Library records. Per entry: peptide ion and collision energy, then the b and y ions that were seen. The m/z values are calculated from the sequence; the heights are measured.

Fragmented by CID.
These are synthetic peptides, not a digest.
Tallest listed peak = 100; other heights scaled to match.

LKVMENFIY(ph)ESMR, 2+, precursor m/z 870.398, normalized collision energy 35
765.26, 100 (y5)
1139.46, 84 (y8)
1025.42, 77 (y7)
1498.61, 76 (y11)
878.35, 69 (y6)
1399.54, 55 (y10)
1268.50, 37 (y9)
601.34, 34 (b5)
813.86, 33 (y12^2)
472.30, 31 (b4)
522.23, 30 (y4)
975.53, 26 (b8)
1347.61, 25 (b10)
341.25, 24 (b3)
393.19, 21 (y3)
715.38, 16 (b6)
570.23, 13 (y8^2)
1218.56, 13 (b9)
700.27, 10 (y10^2)
488.27, 9 (b8^2)
513.21, 7 (y7^2)
1434.64, 6 (b11)
749.81, 5 (y11^2)
306.16, 4 (y2)
358.19, 4 (b6^2)
439.68, 4 (y6^2)
862.45, 4 (b7)

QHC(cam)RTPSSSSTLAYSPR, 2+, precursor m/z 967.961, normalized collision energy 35
1252.62, 100 (y12)
903.93, 41 (y16^2)
1353.66, 41 (y13)
707.33, 22 (b13^2)
835.40, 22 (y15^2)
894.47, 19 (y8)
1576.72, 19 (b14)
755.39, 16 (y14^2)
522.27, 12 (y4)
582.26, 12 (b4)
1068.53, 12 (y10)
359.20, 9 (y3)
564.75, 9 (b10^2)
593.30, 9 (y5)
683.30, 9 (b5)
706.39, 9 (y6)
981.50, 9 (y9)
1413.65, 9 (b13)
1760.80, 9 (b16)
671.81, 6 (b12^2)
807.44, 6 (y7)
880.90, 6 (b16^2)
1155.56, 6 (y11)
1342.62, 6 (b12)
1663.75, 6 (b15)
426.16, 3 (b3)
832.38, 3 (b15^2)
954.42, 3 (b8)

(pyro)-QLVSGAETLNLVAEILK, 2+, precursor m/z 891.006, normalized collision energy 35
778.95, 100 (y15^2)
573.36, 65 (y5)
1113.69, 59 (y10)
899.56, 57 (y8)
729.41, 55 (y14^2)
672.43, 53 (y6)
835.49, 52 (y16^2)
502.32, 48 (y4)
1109.58, 44 (b11)
1521.82, 40 (b15)
1634.90, 40 (b16)
668.33, 39 (b7)
539.28, 38 (b6)
373.28, 36 (y3)
621.87, 36 (y11^2)
1279.69, 35 (b13)
1242.73, 33 (y11)
1208.65, 31 (b12)
769.37, 29 (b8)
1012.64, 29 (y9)
785.51, 22 (y7)
468.25, 17 (b5)
324.19, 13 (b3)
685.90, 13 (y13^2)
450.28, 12 (y8^2)
996.50, 11 (b10)
1408.73, 8 (b14)
411.22, 6 (b4)
506.82, 6 (y9^2)
260.20, 5 (y2)
657.39, 5 (y12^2)
1370.79, 4 (y13)
1313.77, 3 (y12)
557.35, 2 (y10^2)

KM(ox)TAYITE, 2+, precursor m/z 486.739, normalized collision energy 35
724.37, 100 (b6)
249.11, 73 (y2)
825.42, 63 (b7)
413.21, 37 (b7^2)
611.29, 25 (b5)
148.06, 16 (y1)
362.19, 16 (y3)
448.22, 8 (b4)
525.26, 7 (y4)
697.34, 5 (y6)
377.19, 2 (b3)
596.29, 2 (y5)

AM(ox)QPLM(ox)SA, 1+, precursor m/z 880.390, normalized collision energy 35
534.26, 100 (y5)
791.34, 52 (b7)
704.31, 47 (b6)
662.32, 32 (y6)
557.28, 10 (b5)
324.12, 7 (y3)
809.35, 4 (y7)
437.21, 2 (y4)

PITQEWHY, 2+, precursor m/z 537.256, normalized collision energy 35
863.37, 100 (y6)
446.72, 59 (b7^2)
432.19, 36 (y6^2)
505.22, 21 (y3)
211.14, 19 (b2)
569.29, 11 (b5)
319.14, 9 (y2)
182.08, 8 (y1)
634.26, 8 (y4)
762.32, 8 (y5)
892.43, 8 (b7)
976.45, 7 (y7)
312.19, 6 (b3)
488.73, 5 (y7^2)
755.37, 5 (b6)
440.25, 4 (b4)
381.66, 3 (y5^2)

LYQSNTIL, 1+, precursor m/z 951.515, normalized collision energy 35
820.42, 100 (b7)
707.34, 31 (b6)
675.37, 17 (y6)
606.29, 7 (b5)
405.21, 3 (b3)
492.25, 3 (b4)
547.31, 1 (y5)

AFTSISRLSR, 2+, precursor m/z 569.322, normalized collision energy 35
963.53, 100 (b9)
460.27, 57 (y8^2)
219.11, 38 (b2)
375.24, 35 (y3)
175.12, 33 (y1)
763.41, 33 (b7)
533.80, 26 (y9^2)
320.16, 24 (b3)
618.37, 23 (y5)
876.49, 23 (b8)
919.53, 20 (y8)
409.75, 17 (y7^2)
262.15, 15 (y2)
731.45, 11 (y6)
366.23, 10 (y6^2)
818.48, 10 (y7)
438.75, 8 (b8^2)
531.34, 8 (y4)
520.28, 7 (b5)
309.69, 6 (y5^2)
407.19, 6 (b4)
482.27, 4 (b9^2)
607.31, 2 (b6)

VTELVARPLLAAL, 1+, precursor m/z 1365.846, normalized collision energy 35
1036.69, 100 (y10)
769.46, 29 (b7)
1234.75, 26 (b12)
1163.71, 16 (b11)
923.60, 11 (y9)
597.40, 8 (y6)
1165.73, 8 (y11)
1092.68, 7 (b10)
753.50, 5 (y7)
979.59, 5 (b9)
542.32, 4 (b5)
824.54, 4 (y8)
1266.78, 3 (y12)
443.25, 2 (b4)
613.36, 2 (b6)
866.51, 1 (b8)

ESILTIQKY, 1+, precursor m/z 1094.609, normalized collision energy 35
652.37, 100 (y5)
913.54, 79 (b8)
765.45, 72 (y6)
438.23, 64 (y3)
785.44, 59 (b7)
551.32, 56 (y4)
657.38, 54 (b6)
965.57, 38 (y8)
878.53, 36 (y7)
544.30, 28 (b5)
310.18, 15 (y2)
443.25, 13 (b4)
330.17, 8 (b3)

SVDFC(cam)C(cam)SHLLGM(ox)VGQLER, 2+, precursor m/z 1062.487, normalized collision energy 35
911.92, 100 (y15^2)
905.45, 85 (y8)
1219.52, 80 (b10)
1018.53, 70 (y9)
1106.44, 70 (b9)
602.33, 45 (y5)
969.44, 40 (y16^2)
1131.62, 40 (y10)
993.36, 30 (b8)
701.39, 25 (y6)
1268.68, 25 (y11)
1355.71, 20 (y12)
1522.65, 20 (b13)
838.39, 15 (y14^2)
975.43, 15 (b17^2)
1276.54, 15 (b11)
1423.58, 15 (b12)
1949.86, 15 (b17)
848.43, 10 (y7)
1515.74, 10 (y13)
417.25, 5 (y3)